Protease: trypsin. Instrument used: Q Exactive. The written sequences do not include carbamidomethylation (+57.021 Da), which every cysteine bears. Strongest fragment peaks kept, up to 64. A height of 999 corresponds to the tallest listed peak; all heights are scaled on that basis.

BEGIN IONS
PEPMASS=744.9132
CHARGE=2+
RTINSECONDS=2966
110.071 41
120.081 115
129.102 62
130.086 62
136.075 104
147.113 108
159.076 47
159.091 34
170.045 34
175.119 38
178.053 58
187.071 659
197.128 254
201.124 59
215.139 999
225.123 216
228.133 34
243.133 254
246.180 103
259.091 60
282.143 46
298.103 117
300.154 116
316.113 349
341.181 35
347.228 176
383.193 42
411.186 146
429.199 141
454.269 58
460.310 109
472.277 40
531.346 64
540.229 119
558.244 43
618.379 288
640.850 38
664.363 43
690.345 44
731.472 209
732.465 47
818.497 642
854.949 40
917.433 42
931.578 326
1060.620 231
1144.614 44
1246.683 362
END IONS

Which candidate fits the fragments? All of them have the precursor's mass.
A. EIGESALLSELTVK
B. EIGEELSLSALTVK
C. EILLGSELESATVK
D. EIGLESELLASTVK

Chosen: B (EIGEELSLSALTVK). Matched b and y fragment ions: 9 for A, 14 for B, 5 for C and 8 for D.

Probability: 0.99
What each peak is: y1-H2O = 129.10, y1-NH3 = 130.09, y1 = 147.11, SA internal = 159.08, GE internal = 187.07, LS internal = 201.12, a2 = 215.14, b2-H2O = 225.12, b2 = 243.13, y2 = 246.18, EE internal = 259.09, b3-H2O = 282.14, GEE-H2O internal = 298.10, b3 = 300.15, GEE internal = 316.11, y3 = 347.23, b4-H2O = 411.19, b4 = 429.20, y4 = 460.31, y5 = 531.35, b5-H2O = 540.23, b5 = 558.24, y6 = 618.38, y8 = 818.50, y9 = 931.58, y10 = 1060.62, y12 = 1246.68